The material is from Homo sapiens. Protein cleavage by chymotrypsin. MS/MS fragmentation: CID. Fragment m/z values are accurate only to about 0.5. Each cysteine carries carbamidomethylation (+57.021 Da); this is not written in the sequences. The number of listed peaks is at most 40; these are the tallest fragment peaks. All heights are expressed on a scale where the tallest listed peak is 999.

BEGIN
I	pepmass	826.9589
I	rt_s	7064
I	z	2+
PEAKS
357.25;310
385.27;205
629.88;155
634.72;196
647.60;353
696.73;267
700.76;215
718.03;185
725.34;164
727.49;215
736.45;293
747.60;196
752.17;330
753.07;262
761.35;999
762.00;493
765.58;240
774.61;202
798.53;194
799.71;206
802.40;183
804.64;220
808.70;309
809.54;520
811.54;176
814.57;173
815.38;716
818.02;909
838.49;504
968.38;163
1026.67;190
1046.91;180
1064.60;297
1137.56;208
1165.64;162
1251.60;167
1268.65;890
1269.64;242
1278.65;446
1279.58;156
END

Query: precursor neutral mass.
Neutral mass = 2 × (m/z − 1.00728) = 1651.903 Da.

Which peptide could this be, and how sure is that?
- LTGIPKDLPETLNEL: 99%

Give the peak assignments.
a4	357.25
b4	385.27
b7	725.34
b14²⁺ or y14-H2O²⁺	761.35
y7	815.38
precursor-H2O²⁺	818.02
b8	838.49
b10	1064.60
b11	1165.64
y11-NH3	1251.60
y11	1268.65
y11 iso1	1269.64
b12	1278.65
b12 iso1	1279.58

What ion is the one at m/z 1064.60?
m/z 1064.60 = b10; the first 10 residues (LTGIPKDLPE), charge 1+.